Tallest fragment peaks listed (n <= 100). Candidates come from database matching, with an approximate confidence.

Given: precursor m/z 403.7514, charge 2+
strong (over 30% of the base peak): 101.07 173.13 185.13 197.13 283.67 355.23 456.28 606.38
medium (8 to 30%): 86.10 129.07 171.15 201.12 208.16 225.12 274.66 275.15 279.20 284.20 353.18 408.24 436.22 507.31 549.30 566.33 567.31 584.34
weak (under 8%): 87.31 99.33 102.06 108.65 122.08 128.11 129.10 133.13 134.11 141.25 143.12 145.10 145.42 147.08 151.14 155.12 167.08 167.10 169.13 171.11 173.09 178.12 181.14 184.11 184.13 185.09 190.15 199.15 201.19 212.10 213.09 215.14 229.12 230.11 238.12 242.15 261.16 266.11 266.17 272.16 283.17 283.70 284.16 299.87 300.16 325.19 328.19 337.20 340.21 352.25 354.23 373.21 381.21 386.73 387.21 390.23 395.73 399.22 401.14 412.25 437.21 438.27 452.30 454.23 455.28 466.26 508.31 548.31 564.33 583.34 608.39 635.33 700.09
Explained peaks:
102.06,immonium E
133.13,y1-H2O
134.11,y1-NH3
151.14,y1
173.13,a2
190.15,y2-H2O
201.12,b2
208.16,y2
279.20,y3
300.16,int(VEA)
328.19,int(VVE)
390.23,y4-H2O
408.24,y4
507.31,y5
606.38,y6
Likeliest peptide: TVVVEAGK[Label:2H(4)]
Conf.: confident
Modified residues: a SILAC label on K8 | Formula: C35H59[2H]4N9O12 | Theoretical neutral mass: 805.4847 Da | Error: +4.4 ppm | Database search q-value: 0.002 | Protein: TOX high mobility group box family member 4 (TOX4, O94842) | Protein positions: 200-207 | Neutral mass: 805.488 Da

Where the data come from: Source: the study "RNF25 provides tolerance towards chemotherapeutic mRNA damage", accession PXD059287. This sample is of Homo sapiens origin. Enzymatic digestion was performed using trypsin. Run on Q Exactive Plus, fragmented with HCD.